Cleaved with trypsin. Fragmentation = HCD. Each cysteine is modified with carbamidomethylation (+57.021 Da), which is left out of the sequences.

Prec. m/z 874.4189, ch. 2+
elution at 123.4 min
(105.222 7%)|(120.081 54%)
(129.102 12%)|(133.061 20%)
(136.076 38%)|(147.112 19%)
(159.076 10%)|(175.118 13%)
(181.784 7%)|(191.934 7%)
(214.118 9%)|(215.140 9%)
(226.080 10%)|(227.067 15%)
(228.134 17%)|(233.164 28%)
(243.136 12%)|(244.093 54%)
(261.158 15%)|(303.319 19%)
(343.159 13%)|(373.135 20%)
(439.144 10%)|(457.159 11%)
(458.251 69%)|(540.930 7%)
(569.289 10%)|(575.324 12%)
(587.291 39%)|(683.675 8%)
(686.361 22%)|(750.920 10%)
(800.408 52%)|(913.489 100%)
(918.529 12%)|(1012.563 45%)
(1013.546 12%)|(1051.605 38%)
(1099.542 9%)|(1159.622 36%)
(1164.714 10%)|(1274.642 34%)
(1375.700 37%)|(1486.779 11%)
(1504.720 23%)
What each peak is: y1 +R = 175.118; y3 +PW = 458.251; y4 +E = 587.291; y5 +V = 686.361; y6 +N = 800.408; y7 +L = 913.489; y8 +V = 1012.563; y9 +F = 1159.622; y10 +D = 1274.642; y11 +T = 1375.700; y12 +E = 1504.720; b2 +DQ = 244.093; b3 +E = 373.135; y4-H2O = 569.289; b2-H2O = 226.080; b2-NH3 = 227.067; b4-NH3 = 457.159; NV internal = 214.118; LN internal = 228.134; NVE internal = 343.159; immonium F = 120.081
Putative peptide: DQETDFVLNVEPWR, 99%
Modified residues: none; Elemental formula: C78H114N20O26; Calculated monoisotopic mass: 1746.8213 Da; Error: +1.1 ppm; Share of listed intensity explained: 67%; Bond coverage: 11 of 13; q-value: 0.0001